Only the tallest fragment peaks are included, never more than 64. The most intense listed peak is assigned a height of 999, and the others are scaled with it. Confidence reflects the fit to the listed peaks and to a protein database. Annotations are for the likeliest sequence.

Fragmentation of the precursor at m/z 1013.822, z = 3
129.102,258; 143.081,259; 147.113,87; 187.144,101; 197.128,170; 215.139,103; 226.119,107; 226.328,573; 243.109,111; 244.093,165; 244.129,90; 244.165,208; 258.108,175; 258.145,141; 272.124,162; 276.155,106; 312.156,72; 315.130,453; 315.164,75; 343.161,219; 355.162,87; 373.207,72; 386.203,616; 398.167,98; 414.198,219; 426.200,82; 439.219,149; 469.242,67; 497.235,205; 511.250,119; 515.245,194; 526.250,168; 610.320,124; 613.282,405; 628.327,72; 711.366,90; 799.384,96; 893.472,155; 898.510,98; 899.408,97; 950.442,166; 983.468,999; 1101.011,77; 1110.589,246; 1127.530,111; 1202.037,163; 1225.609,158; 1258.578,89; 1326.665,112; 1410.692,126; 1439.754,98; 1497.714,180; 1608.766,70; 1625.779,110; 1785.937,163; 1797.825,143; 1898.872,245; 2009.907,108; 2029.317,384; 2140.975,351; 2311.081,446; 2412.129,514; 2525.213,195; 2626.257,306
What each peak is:
* 129.102 = y1-H2O
* 143.081 = b2
* 147.113 = y1
* 187.144 = internal TL-CO
* 197.128 = internal TL-H2O
* 215.139 = internal TL
* 243.109 = internal NQ
* 244.093 = internal DQ
* 258.108 = b3
* 258.145 = y2-H2O
* 272.124 = internal DGV
* 276.155 = y2
* 315.130 = b4
* 343.161 = internal ADGV
* 373.207 = internal TLTG
* 386.203 = a5
* 414.198 = b5
* 439.219 = y3
* 497.235 = b6-H2O
* 515.245 = b6
* 526.250 = y4
* 610.320 = b7-H2O
* 613.282 = y5
* 628.327 = b7
* 711.366 = b8-H2O
* 799.384 = y7
* 899.408 = y17 2+
* 983.468 = y9
* 1127.530 = y21 2+
* 1225.609 = y11
* 1410.692 = y13
* 1497.714 = y14
* 1625.779 = y15
* 1797.825 = y17
* 1898.872 = y18
* 2009.907 = y19-NH3
* 2140.975 = y20
* 2311.081 = y22
* 2412.129 = y23
* 2525.213 = y24
* 2626.257 = y25
Best match: AADGVTLTGINQTGDQSGQNKPSSVSSYEK
Match probability: 99%
Also possible: none
Cleavages seen: 22 of 29 | From protein: Isoform 2 of Protein kinase C and casein kinase substrate in neurons 2 protein (Pacsin2, Q9QY17-2) | Location: 322-351 | Protein's organism: Rattus norvegicus | Precursor neutral mass: 3038.444 Da | Order not shown by the fragments: N11-Q12, G14-D15, G18-Q19, N20-K21, P22-S23, S24-V25

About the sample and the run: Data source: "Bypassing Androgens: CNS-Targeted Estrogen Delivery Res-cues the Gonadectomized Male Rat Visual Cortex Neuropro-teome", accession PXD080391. Sampled organism(s): Rattus norvegicus. Conditions of this sample: strain: Brown Norway; material: visual cortex. Digested with trypsin. Instrument: Orbitrap Exploris 480.